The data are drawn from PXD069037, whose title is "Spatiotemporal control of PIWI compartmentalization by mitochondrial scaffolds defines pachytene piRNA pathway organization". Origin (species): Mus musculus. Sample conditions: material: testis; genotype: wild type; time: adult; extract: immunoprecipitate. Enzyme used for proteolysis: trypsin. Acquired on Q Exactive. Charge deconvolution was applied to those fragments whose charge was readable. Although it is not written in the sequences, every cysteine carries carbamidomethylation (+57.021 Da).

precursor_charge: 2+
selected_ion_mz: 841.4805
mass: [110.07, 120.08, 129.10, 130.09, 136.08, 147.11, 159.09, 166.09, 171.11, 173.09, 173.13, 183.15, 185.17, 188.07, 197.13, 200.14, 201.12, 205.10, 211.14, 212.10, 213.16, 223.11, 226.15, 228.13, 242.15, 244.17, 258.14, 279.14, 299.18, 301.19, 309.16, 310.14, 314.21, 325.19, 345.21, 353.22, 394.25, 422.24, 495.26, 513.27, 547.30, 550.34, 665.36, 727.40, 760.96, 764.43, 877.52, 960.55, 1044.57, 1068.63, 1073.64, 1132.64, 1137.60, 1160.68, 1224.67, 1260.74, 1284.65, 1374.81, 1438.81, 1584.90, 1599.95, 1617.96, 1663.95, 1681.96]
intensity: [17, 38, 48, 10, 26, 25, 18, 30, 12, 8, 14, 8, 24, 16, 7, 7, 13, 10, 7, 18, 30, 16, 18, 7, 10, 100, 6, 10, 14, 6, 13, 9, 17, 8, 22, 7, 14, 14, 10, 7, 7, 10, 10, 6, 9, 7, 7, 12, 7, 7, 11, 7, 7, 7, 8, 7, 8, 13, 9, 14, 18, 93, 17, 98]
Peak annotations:
* 147.11 = y1
* 244.17 = y2
* 345.21 = y3
* 1132.64 = y10
* 1260.74 = y11
* 1584.90 = y14
* 309.16 = b3
* 422.24 = b4
* 550.34 = b5
* 665.36 = b6
* 764.43 = b7
* 877.52 = b8
* 1224.67 = b11
* 1438.81 = b13
* 129.10 = y1-H2O
* 130.09 = y1-NH3
* 226.15 = y2-H2O
* 1068.63 = y10-CH4SO
* 960.55 = b9-CH4SO
* 1073.64 = b10-CH4SO
* 1374.81 = b13-CH4SO
* 1681.96 = prec
* 314.21 = internal ISL
* 325.19 = internal PNI
Possible sequences:
1. PPNIKDVLM(+15.99)ISLTPK (0.99)
PTMs: oxidation on M9
Chemical formula: C76H132N18O22S
Precursor error: -1.2 ppm
Bond coverage: 11 of 14
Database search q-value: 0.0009
Neutral mass: 1680.946 Da